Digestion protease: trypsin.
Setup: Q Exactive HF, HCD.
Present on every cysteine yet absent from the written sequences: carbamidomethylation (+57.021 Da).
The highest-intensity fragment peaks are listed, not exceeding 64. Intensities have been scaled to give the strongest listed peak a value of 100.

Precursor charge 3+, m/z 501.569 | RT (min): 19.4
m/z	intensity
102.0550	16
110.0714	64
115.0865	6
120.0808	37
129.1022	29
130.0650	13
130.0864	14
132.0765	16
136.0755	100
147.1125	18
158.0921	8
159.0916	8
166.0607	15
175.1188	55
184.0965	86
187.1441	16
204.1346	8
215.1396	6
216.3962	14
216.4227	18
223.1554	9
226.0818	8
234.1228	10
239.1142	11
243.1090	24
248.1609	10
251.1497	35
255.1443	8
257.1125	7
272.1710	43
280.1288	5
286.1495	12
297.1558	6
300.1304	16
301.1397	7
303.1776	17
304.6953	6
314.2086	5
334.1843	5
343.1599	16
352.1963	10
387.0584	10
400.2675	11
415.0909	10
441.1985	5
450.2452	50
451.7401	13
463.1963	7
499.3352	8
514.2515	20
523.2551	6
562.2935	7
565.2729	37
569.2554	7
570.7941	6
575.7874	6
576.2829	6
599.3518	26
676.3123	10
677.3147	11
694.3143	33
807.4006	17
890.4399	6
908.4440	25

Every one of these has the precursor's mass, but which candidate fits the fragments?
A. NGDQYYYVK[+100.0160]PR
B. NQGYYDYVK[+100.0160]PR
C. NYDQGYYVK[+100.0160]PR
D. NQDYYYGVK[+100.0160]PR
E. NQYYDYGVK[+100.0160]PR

B
Totals of matched b and y ions: 3 for A, 6 for B, 3 for C, 4 for D and 4 for E.

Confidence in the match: firm, 99%
Annotation: 136.08 is Imm-Y, 158.09 is y1-NH3, 175.12 is y1, 226.08 is b2-NH3, 243.11 is b2, 255.14 is y2-NH3, 272.17 is y2, 300.13 is b3, 463.20 is b4, 599.35 is y4